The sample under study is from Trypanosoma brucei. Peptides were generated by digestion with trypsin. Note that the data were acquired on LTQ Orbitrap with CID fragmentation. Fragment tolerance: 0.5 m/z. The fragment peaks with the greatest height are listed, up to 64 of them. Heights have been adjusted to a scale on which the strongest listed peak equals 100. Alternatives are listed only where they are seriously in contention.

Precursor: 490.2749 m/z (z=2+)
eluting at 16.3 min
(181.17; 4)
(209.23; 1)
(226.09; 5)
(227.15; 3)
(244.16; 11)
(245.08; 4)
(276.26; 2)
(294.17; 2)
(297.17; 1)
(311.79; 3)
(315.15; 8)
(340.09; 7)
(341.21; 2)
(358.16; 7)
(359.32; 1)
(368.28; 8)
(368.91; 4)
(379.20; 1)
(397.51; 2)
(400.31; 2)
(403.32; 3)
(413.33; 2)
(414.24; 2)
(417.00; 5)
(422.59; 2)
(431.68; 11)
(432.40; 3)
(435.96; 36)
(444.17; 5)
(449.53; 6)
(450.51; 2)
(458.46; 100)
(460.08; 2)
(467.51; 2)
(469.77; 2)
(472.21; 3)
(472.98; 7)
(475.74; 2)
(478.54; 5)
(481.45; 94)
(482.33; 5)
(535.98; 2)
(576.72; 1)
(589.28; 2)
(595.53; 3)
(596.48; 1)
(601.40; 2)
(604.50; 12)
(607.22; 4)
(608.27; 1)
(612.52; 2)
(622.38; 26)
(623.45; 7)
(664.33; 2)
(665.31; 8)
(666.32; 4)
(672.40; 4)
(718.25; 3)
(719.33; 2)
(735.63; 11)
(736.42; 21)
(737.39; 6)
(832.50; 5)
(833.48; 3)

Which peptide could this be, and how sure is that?
M(ox)PIHAVAPK, 99%

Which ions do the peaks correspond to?
mz,ion
244.16,y2
315.15,y3
622.38,y6
735.63,y7
368.28,y7²⁺
832.50,y8
245.08,b2
358.16,b3
665.31,b6
736.42,b7
226.09,y2-H2O
340.09,b3-H2O
481.45,p-H2O²⁺
359.32,b3 13C
623.45,y6 13C
666.32,b6 13C
737.39,b7 13C

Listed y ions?
y2, y3, y6, y7 and y8.

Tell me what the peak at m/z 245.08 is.
The ion at m/z 245.08 is b2, corresponding to the first 2 residues (MP), charge 1+.